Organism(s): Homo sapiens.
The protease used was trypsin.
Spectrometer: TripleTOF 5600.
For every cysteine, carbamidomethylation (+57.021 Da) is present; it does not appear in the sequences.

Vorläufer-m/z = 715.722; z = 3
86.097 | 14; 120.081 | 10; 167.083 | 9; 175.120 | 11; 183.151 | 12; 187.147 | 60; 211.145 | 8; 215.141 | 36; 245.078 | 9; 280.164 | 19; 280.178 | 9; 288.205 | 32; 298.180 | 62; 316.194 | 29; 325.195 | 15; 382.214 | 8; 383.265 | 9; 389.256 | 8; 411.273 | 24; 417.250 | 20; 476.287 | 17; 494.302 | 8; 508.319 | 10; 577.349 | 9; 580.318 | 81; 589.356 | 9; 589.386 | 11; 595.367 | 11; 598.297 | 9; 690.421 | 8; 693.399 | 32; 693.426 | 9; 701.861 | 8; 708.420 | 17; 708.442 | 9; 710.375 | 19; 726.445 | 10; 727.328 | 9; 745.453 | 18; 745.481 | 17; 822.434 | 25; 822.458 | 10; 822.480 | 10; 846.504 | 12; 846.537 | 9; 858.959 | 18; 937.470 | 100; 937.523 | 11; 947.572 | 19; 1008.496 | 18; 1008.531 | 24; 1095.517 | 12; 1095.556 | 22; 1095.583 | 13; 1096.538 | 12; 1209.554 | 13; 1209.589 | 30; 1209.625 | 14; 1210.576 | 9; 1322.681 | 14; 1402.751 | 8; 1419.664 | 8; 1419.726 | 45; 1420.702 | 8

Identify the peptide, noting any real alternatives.
TLTLPSLPLNSADEIYELR [very strong]

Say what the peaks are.
86.097 (imm. L/I) | 175.120 (y1) | 183.151 (int LP-CO) | 187.147 (a2) | 211.145 (int LP) | 215.141 (b2) | 245.078 (int DE) | 288.205 (y2) | 298.180 (b3-H2O) | 316.194 (b3) | 417.250 (y3) | 508.319 (b5-H2O) | 580.318 (y4) | 693.399 (y5) | 708.442 (b7-H2O) | 726.445 (b7) | 858.959 (y15++) | 937.470 (y7) | 1209.589 (y10) | 1322.681 (y11) | 1419.726 (y12)

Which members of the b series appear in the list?
b2, b3 and b7.

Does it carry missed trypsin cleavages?
None present.